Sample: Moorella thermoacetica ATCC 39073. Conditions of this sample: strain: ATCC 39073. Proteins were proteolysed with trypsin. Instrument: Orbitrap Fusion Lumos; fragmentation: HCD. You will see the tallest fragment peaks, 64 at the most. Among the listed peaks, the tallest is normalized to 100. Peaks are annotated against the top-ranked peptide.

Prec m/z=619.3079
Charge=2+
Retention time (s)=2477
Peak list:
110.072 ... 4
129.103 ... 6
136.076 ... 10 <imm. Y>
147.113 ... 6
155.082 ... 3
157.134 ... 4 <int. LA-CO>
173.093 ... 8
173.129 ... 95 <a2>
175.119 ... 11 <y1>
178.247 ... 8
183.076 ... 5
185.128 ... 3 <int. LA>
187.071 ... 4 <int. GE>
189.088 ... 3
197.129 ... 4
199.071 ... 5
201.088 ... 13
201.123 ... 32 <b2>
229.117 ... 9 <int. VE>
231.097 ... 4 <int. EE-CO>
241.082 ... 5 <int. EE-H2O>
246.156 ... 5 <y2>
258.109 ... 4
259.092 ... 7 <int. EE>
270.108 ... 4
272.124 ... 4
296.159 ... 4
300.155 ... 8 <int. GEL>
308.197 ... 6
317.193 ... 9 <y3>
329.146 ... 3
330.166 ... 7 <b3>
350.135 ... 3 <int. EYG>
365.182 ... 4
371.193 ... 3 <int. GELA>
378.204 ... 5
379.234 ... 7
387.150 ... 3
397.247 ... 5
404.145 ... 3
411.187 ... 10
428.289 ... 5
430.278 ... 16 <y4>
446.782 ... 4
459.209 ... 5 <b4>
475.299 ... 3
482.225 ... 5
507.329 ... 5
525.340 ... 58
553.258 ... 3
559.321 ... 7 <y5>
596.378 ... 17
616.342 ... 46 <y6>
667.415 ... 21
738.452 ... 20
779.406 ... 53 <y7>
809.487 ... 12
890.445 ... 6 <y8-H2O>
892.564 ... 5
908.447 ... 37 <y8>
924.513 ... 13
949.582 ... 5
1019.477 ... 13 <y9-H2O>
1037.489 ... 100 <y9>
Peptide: TVEEYGELAAR (confidence 0.99)
Modifications: none
Cleavages seen: 9 of 10
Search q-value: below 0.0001
Precursor neutral mass: 1236.601 Da
Residues whose order the peaks leave open: T1-V2
Further peaks fit a co-eluting peptide: EALDAAAAPPIAK, charge 2, m/z 619.34; its peaks: y1 147.113, b2 201.088, y4 428.289, y5 525.340, y6 596.378, y7 667.415, y8 738.452, y9 809.487, y10 924.513